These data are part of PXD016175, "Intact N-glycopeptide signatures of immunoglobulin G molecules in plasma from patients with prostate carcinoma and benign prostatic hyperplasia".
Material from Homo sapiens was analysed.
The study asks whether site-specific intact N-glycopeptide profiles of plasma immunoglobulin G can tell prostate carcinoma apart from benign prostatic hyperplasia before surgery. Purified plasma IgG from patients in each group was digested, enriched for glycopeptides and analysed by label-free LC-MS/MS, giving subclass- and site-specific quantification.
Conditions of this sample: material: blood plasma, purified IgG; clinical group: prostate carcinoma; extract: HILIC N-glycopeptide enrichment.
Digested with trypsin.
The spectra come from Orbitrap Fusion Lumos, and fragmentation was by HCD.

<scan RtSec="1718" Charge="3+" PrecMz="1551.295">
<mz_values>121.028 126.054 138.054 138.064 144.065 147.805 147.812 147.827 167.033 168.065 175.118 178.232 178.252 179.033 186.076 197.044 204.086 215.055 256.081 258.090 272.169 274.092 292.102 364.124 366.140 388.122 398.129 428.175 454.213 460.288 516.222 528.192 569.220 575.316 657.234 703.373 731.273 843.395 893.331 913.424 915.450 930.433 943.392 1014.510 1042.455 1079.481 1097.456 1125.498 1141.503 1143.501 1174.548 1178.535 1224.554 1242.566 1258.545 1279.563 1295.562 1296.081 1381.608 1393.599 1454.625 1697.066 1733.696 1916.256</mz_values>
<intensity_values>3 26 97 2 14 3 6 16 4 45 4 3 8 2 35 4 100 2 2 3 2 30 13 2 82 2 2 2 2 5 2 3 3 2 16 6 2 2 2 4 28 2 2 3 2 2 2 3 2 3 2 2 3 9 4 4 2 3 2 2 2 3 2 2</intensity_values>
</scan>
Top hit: none found
Observed mass: 4650.863 Da